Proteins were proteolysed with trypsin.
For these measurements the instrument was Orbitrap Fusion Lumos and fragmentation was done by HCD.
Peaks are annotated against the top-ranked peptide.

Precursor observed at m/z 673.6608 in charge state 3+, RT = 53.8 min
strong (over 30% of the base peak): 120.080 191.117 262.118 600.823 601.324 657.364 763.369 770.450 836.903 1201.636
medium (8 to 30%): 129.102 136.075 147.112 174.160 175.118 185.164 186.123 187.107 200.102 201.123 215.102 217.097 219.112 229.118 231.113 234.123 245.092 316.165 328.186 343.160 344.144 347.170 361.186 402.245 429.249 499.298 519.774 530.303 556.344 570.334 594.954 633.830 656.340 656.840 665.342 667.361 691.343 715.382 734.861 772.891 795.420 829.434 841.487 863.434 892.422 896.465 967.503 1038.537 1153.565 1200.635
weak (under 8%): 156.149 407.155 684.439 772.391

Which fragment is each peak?
imm(F) 120.080, y(14)^2+ 763.369, y(15)^2+ 836.903, a(2) 191.117, y(7) 896.465, y(5) 667.361, b(3) 347.170, b(2) 219.112, y(8) 967.503, y(11)^2+ 633.830, y(10) 1153.565, y(9)^2+ 519.774, y(9) 1038.537, y(1) 175.118, y(12)^2+ 691.343, y(6) 795.420, y(4) 530.303, y(16)-NH3^2+ 892.422, y(3) 402.245, y(13)^2+ 734.861, int. DLD 344.144, int. FGSD 407.155

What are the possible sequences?
1) FAQFGSDLDAATQHQLNR: 99%

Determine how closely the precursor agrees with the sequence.
Compared with the calculated m/z (673.6608), the error amounts to 0.0 ppm.

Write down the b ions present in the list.
b2 and b3.